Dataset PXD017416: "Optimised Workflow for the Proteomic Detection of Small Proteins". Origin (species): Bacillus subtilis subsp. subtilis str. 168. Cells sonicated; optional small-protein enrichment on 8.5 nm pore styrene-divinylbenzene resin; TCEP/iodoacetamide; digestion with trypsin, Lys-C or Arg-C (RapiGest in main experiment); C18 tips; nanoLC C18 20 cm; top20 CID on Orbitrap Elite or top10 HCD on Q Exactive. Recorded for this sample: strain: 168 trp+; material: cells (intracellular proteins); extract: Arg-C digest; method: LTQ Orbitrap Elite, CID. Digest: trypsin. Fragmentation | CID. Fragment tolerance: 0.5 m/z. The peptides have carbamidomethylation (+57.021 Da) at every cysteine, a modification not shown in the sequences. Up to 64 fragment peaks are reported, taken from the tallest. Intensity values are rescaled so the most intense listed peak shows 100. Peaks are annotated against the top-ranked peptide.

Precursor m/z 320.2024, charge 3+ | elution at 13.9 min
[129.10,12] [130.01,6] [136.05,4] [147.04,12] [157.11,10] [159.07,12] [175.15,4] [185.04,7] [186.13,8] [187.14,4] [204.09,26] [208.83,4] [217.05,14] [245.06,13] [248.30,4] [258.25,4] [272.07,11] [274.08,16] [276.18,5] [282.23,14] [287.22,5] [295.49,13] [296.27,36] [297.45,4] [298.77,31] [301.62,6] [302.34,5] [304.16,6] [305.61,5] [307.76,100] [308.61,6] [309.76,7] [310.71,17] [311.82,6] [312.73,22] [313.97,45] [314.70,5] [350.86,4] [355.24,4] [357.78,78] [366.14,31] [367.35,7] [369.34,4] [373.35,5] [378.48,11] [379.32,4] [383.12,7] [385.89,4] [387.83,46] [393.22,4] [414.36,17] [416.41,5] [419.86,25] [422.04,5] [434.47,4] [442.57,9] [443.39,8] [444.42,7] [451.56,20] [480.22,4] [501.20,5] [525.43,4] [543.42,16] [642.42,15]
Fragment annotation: 129.10 is y1-H2O, 147.04 is y1, 157.11 is a2 or b3++, 159.07 is y3++, 185.04 is b2, 204.09 is y2, 272.07 is b5++, 312.73 is b6-H2O++, 378.48 is b7++, 387.83 is y7++, 543.42 is b5, 642.42 is b6
Shortlist:
1. AIKETVIGK, 99%
Modifications: none
Molecular formula: C43H79N11O13
Error: -0.5 ppm
Matched intensity: 23%
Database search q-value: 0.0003
Species: Bacillus subtilis
Termini: one end was not made by the enzyme
Order taken from the database: A1-I2, K3-T5